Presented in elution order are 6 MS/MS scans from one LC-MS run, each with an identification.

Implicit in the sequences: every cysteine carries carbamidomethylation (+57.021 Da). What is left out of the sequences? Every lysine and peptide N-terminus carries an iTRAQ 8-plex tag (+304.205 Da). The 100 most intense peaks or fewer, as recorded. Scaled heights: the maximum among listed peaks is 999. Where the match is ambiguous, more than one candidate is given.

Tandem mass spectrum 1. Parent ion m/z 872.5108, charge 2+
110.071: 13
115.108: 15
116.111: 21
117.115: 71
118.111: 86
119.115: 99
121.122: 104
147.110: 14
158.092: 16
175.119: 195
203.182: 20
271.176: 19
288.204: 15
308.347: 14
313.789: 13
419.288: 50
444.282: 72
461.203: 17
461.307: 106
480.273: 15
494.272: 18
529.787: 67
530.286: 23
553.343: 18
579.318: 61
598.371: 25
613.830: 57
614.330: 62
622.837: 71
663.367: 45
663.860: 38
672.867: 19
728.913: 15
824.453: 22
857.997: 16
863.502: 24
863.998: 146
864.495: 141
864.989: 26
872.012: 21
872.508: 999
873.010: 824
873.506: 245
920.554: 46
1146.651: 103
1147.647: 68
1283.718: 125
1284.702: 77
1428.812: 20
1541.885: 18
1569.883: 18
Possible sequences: {"RHPEYAVSVLLR": "99%"}
PTMs: only the fixed ones
Fragment ions: y1 (175.12), y2 (288.20), y8 (920.55), y10 (1146.65), y11 (1283.72), b1 (461.31), b2 (598.37), b6++ (529.79), b7++ (579.32), b8++ (622.84), b10++ (728.91), y1-NH3 (158.09), y2-NH3 (271.18), b8-H2O++ (613.83), b8-NH3++ (614.33), b9-H2O++ (663.37), b9-NH3++ (663.86), prec-H2O++ (863.50), prec-NH3++ (864.00), prec++ (872.51), internal PEYA (461.20), Imm-H (110.07), reporter ion (115.11), reporter ion (116.11), reporter ion (117.12), reporter ion (118.11), reporter ion (119.12), reporter ion (121.12), b6++ isotope (530.29), prec-NH3++ isotope (864.50), prec-NH3++ 2nd isotope (864.99), prec++ isotope (873.01), prec++ 2nd isotope (873.51), y10 isotope (1147.65)

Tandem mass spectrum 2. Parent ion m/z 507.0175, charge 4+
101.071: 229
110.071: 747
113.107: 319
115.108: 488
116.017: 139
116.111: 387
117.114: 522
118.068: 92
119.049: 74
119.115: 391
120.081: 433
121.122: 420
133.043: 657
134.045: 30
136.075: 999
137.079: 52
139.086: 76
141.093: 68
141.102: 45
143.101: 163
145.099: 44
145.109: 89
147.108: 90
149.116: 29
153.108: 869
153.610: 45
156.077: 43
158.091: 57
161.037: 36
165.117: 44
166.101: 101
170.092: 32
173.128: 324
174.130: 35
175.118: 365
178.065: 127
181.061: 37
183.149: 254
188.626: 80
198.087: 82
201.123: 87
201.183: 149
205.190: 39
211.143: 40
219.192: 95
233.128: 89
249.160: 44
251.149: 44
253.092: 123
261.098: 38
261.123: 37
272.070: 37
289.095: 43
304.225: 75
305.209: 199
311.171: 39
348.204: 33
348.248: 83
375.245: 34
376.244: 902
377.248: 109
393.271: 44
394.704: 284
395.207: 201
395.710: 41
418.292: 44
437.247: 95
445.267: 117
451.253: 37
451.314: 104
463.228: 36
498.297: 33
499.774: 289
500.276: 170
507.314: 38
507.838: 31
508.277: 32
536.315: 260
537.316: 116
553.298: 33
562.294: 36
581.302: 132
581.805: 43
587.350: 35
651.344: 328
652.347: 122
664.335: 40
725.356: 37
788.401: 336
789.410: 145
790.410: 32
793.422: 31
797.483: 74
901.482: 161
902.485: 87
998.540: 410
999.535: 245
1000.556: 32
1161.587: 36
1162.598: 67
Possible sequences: {"ACQSIYPLHDVYVR": "99%"}
PTMs: only the fixed ones
Fragment ions: y1 (175.12), y3 (437.25), y4 (536.32), y5 (651.34), y6 (788.40), y6++ (394.70), y7 (901.48), y7++ (451.25), y8 (998.54), y8++ (499.77), y9 (1161.59), y9++ (581.30), b1 (376.24), b3 (664.34), y1-NH3 (158.09), a1 (348.25), internal SI-CO (173.13), internal PL-CO (183.15), internal SI (201.12), internal PL (211.14), internal YP-CO (233.13), internal LH (251.15), internal HD (253.09), internal CQ-CO (261.10), internal YP (261.12), internal CQ (289.10), internal PLHD (463.23), internal PLHDV (562.29), internal PLHDVY (725.36), Imm-Q (101.07), Imm-H (110.07), Imm-C(cam) (133.04), Imm-Y (136.08), cleaved tag (305.21), reporter ion (113.11), reporter ion (115.11), reporter ion (116.11), reporter ion (117.11), reporter ion (119.12), reporter ion (121.12), Imm-C(cam) isotope (134.05), Imm-Y isotope (137.08), internal SI-CO isotope (174.13), b1 isotope (377.25), y6++ isotope (395.21), y6++ 2nd isotope (395.71), y8++ isotope (500.28), y4 isotope (537.32), y9++ isotope (581.81), y5 isotope (652.35), y6 isotope (789.41), y6 2nd isotope (790.41), y7 isotope (902.49), y8 isotope (999.54)

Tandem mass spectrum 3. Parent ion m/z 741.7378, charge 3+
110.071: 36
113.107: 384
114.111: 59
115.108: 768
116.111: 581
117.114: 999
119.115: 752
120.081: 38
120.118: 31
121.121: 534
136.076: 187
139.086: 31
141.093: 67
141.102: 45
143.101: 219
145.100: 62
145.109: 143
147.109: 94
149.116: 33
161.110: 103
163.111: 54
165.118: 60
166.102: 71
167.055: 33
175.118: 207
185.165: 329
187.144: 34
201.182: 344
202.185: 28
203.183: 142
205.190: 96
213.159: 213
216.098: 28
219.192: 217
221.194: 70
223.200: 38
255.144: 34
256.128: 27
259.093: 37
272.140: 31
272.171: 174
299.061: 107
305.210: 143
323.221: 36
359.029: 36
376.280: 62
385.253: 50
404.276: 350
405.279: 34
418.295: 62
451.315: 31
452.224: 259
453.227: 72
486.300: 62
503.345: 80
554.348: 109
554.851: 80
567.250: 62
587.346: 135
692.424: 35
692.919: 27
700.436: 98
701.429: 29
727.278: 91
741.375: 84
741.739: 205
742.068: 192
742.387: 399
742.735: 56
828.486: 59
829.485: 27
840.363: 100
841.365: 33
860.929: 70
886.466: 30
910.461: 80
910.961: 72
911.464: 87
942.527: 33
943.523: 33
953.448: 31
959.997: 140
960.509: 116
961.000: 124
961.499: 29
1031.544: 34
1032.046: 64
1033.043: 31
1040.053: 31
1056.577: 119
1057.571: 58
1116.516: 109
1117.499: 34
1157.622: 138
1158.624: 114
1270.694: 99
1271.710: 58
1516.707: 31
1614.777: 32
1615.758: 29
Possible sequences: {"VVGKDYLLCDYNR": "99%"}
PTMs: only the fixed ones
Fragment ions: y1 (175.12), y3 (452.22), y4 (567.25), y5 (727.28), y6 (840.36), y7 (953.45), y8 (1116.52), y11++ (860.93), y12++ (910.46), b1 (404.28), b2 (503.35), b5++ (554.35), b7++ (692.42), y2-NH3 (272.14), a1 (376.28), prec+++ (741.74), Imm-Y (136.08), cleaved tag (305.21), reporter ion (113.11), reporter ion (114.11), reporter ion (115.11), reporter ion (116.11), reporter ion (117.11), reporter ion (119.12), reporter ion (120.12), reporter ion (121.12), b1 isotope (405.28), y3 isotope (453.23), b5++ isotope (554.85), prec+++ isotope (742.07), y6 isotope (841.37), y12++ isotope (910.96), y12++ 2nd isotope (911.46)

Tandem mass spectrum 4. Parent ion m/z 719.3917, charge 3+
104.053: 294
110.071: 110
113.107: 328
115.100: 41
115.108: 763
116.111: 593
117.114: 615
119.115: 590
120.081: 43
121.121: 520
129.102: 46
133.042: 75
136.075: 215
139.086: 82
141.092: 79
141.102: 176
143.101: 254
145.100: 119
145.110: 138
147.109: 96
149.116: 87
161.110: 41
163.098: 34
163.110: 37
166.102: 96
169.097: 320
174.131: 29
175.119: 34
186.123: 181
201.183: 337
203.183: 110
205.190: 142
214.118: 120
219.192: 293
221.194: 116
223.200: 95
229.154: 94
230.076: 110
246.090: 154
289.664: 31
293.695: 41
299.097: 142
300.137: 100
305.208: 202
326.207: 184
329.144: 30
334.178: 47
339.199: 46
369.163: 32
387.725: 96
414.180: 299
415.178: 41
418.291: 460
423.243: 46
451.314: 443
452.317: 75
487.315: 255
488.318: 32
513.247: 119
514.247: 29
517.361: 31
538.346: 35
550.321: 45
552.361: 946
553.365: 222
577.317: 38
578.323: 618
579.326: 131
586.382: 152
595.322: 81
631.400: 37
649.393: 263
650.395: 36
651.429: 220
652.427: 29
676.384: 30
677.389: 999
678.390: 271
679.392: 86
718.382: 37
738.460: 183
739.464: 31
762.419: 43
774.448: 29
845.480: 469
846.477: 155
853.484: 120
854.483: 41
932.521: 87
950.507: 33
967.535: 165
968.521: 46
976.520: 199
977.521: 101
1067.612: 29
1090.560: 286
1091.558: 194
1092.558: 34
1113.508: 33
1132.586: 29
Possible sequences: {"LCVPAMNVNDSVTK": "99%"}
PTMs: only the fixed ones
Fragment ions: y1 (451.31), y2 (552.36), y3 (651.43), y4 (738.46), y5 (853.48), y6 (967.54), b1 (418.29), b2 (578.32), b3 (677.39), b4 (774.45), b5 (845.48), b6 (976.52), b7 (1090.56), y6-NH3 (950.51), a3 (649.39), internal PA-CO (141.10), internal PA (169.10), internal NV-CO (186.12), internal NV (214.12), internal ND (230.08), internal MN (246.09), internal PAM (300.14), internal VND (329.14), internal PAMN (414.18), internal PAMNV (513.25), Imm-M (104.05), Imm-C(cam) (133.04), cleaved tag (305.21), reporter ion (113.11), reporter ion (115.11), reporter ion (116.11), reporter ion (117.11), reporter ion (119.12), reporter ion (121.12), y1 isotope (452.32), internal PAMNV isotope (514.25), y2 isotope (553.37), b2 isotope (579.33), a3 isotope (650.40), y3 isotope (652.43), b3 isotope (678.39), b3 2nd isotope (679.39), y4 isotope (739.46), b5 isotope (846.48), y5 isotope (854.48), b6 isotope (977.52), b7 isotope (1091.56), b7 2nd isotope (1092.56)

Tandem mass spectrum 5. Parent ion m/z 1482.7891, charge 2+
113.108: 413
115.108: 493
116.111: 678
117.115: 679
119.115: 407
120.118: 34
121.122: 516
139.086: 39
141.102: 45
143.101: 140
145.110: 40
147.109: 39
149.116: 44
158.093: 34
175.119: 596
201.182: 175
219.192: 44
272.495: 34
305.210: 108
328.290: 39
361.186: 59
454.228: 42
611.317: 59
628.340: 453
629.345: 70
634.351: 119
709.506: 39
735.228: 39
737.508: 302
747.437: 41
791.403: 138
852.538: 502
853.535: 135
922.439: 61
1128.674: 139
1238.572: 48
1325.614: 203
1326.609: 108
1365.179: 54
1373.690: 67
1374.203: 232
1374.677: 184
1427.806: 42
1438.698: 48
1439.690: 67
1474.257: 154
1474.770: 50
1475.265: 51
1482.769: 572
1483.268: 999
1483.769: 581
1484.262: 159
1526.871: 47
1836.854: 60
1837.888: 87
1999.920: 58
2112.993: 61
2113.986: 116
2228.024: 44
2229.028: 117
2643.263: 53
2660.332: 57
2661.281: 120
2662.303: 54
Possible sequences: {"KDLYANNVLSGGTTMYPGIADR": "99%"}
PTMs: only the fixed ones
Fragment ions: y1 (175.12), y3 (361.19), y6 (628.34), y7 (791.40), y8 (922.44), y12 (1238.57), y13 (1325.61), y14 (1438.70), y18 (1836.85), y19 (1999.92), y20 (2112.99), y21 (2228.02), b1 (737.51), b2 (852.54), b4 (1128.67), b7 (1427.81), b8 (1526.87), y1-NH3 (158.09), y6-NH3 (611.32), a1 (709.51), prec-NH3++ (1474.26), internal PGIAD (454.23), cleaved tag (305.21), reporter ion (113.11), reporter ion (115.11), reporter ion (116.11), reporter ion (117.12), reporter ion (119.12), reporter ion (120.12), reporter ion (121.12), y6 isotope (629.35), b2 isotope (853.54), y13 isotope (1326.61), y14 isotope (1439.69), prec-NH3++ isotope (1474.77), prec-NH3++ 2nd isotope (1475.27), y20 isotope (2113.99)

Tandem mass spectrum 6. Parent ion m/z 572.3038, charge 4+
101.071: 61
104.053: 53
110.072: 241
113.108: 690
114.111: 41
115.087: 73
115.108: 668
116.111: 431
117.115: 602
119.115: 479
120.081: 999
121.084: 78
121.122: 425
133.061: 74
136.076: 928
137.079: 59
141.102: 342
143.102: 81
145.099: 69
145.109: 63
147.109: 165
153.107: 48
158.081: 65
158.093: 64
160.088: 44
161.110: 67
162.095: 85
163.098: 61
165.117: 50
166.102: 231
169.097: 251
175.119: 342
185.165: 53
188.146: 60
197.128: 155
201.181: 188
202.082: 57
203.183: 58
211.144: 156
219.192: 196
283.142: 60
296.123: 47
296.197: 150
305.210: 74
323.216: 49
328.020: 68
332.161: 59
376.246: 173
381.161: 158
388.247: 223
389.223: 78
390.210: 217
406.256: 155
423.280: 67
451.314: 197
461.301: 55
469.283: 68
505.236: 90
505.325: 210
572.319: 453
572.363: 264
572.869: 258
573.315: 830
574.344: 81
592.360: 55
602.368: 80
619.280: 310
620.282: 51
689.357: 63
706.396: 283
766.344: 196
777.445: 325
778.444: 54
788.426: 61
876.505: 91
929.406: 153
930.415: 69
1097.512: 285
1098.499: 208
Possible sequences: {"TVSNAVITVPAYFNDSQR": "99%"}
PTMs: only the fixed ones
Fragment ions: y1 (175.12), y3 (390.21), y4 (505.24), y5 (619.28), y6 (766.34), y7 (929.41), y9 (1097.51), b1 (406.26), b2 (505.33), b3 (592.36), b4 (706.40), b5 (777.45), b6 (876.51), y1-NH3 (158.09), b3-H2O (574.34), internal PA-CO (141.10), internal PA (169.10), internal VP (197.13), internal SN (202.08), internal PAY (332.16), Imm-Q (101.07), Imm-Y (136.08), cleaved tag (305.21), reporter ion (113.11), reporter ion (114.11), reporter ion (115.11), reporter ion (116.11), reporter ion (117.12), reporter ion (119.12), reporter ion (121.12), Imm-Y isotope (137.08), y5 isotope (620.28), b5 isotope (778.44), y7 isotope (930.42)

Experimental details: The peptides come from proteins digested with trypsin. The instrument in this experiment was Q Exactive.